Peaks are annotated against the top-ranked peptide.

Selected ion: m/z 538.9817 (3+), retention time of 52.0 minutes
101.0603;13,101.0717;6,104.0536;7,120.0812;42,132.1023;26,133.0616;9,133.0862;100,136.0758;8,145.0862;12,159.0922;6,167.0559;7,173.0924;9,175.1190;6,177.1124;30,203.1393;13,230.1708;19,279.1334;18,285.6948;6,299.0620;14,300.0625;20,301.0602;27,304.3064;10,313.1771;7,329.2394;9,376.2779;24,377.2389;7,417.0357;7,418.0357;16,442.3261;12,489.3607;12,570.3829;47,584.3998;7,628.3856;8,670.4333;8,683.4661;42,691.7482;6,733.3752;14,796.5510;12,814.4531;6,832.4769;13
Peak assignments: y1+ 132.1023, y2+ 203.1393, b1+ 329.2394, b2+ 442.3261, b3+ 570.3829, b4+ 683.4661, b5+ 796.5510, immonium Q 101.0717, cleaved tag 230.1708
First choice: (tmt)-VLQLINDNTATAL - very strong, 99%
PTMs: a TMT 6/10/11-plex tag on the N-terminus; Precursor mass error: +2.6 ppm; Cleavages seen: 7 of 12; Neutral mass: 1613.923 Da; Order taken from the database: N6-T11

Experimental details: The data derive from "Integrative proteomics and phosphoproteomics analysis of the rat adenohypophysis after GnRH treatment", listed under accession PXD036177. Species: Rattus norvegicus. Sample details: material: adenohypophysis; multiplexed conditions: negative control and GnRH (gonadorelin) treated. Digestion enzyme: trypsin. Run on Q Exactive HF, fragmented with HCD.